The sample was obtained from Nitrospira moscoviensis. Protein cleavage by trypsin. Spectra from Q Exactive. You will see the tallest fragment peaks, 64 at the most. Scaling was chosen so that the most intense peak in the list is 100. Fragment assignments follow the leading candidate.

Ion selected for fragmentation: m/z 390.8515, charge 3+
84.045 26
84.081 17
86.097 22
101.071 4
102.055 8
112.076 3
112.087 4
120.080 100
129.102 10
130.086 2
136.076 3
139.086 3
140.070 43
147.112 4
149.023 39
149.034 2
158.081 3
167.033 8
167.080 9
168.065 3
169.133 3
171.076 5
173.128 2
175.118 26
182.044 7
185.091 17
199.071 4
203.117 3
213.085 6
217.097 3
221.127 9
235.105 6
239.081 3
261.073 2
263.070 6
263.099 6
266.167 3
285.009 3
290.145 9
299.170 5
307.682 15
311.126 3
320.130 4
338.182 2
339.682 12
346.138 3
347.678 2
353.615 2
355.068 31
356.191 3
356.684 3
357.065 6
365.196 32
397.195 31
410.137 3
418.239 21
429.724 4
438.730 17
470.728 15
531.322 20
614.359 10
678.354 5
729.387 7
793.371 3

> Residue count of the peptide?
A total of 9 residues.

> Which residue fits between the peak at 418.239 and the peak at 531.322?
For a gap of 113.083, the match is leucine or isoleucine (L/I), with residue mass 113.084.

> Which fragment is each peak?
84.045: E-H2O immonium
84.081: K-NH3 immonium
86.097: L/I immonium
102.055: a1
112.087: R-NH3 immonium
120.080: F immonium
175.118: y1
213.085: b2-H2O
266.167: y4^2
290.145: y2
307.682: y5-CH4SO^2
339.682: y5^2
365.196: y6-CH4SO^2
397.195: y6^2
410.137: int FDM(+15.99)
418.239: y3
438.730: y7-CH4SO^2
470.728: y7^2
531.322: y4
614.359: y5-CH4SO
678.354: y5
729.387: y6-CH4SO

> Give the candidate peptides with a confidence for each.
ETFDM(+15.99)IKDR
Assignment confidence: confident, 99%

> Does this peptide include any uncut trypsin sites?
1 left uncut: after K7.

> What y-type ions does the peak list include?
y1, y2, y3, y4, y5, y6 and y7.

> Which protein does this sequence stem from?
Uncharacterized protein (NITMOv2_0954, A0A0K2G8V4), residues 216 to 224.

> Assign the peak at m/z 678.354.
At m/z 678.354: y5, corresponding to the last 5 residues (MIKDR), charge 1+.